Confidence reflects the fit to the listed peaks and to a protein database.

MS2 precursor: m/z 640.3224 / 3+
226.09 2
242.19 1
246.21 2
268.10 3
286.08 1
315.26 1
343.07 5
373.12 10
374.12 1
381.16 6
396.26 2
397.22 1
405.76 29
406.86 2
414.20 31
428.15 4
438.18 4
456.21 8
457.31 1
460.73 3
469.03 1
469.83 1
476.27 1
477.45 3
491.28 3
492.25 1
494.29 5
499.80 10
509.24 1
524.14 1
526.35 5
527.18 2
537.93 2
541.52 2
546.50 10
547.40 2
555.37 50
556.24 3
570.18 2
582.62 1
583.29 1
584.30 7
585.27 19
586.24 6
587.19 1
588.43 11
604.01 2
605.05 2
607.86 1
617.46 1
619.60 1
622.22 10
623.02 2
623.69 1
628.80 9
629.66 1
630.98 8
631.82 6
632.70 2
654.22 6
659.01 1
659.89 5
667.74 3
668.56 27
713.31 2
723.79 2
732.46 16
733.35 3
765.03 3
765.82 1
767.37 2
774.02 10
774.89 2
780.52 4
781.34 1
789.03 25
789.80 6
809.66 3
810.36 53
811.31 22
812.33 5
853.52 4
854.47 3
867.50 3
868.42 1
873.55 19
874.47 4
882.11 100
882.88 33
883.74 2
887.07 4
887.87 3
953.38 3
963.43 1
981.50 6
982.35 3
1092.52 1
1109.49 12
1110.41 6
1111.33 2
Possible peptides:
1. GVGELKPGENQPQPDPEK | 99%
Elemental formula: C82H131N23O30; Monoisotopic mass: 1917.9432 Da; Precursor error: +1.1 ppm; Bond coverage: 12 of 17; Observed mass: 1917.945 Da; Residues the ladder does not order: G1-V2, P7-E9, P14-D15, P16-E17
Peaks accounted for: y16²⁺ at 882.11, y7 at 810.36, b11²⁺ at 555.37, y7²⁺ at 405.76, y12²⁺ at 668.56, y14²⁺ at 789.03, y7 M+1 at 811.31, y5 at 585.27, y13²⁺ at 732.46, b11 at 1109.49, y16³⁺ at 588.43, b15²⁺ at 774.02, y3 at 373.12, b11-H2O²⁺ at 546.50, b5 at 456.21, b6 at 584.30, y5 M+1 at 586.24, b10 at 981.50, b11 M+1 at 1110.41, b4 at 343.07, y15²⁺ at 853.52, b17²⁺ at 887.07, b5-H2O at 438.18, b9 at 867.50, b10 M+1 at 982.35, b10²⁺ at 491.28, y6 at 713.31, y3 M+1 at 374.12, b5 M+1 at 457.31, b9 M+1 at 868.42

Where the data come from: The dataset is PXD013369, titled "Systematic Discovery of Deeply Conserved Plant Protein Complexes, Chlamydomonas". The material is from Chlamydomonas reinhardtii. Experimental condition: run type: fraction series; strain: UTEX 2337 (cell wall-less); material: whole cells; extract: nuclear extract (CelLytic PN kit); method: size exclusion fractionation (BioSep-SEC-s4000), Orbitrap Fusion; fraction: 14. For digestion, trypsin was used. Fragments were measured at unit resolution, so match them within 0.5 m/z.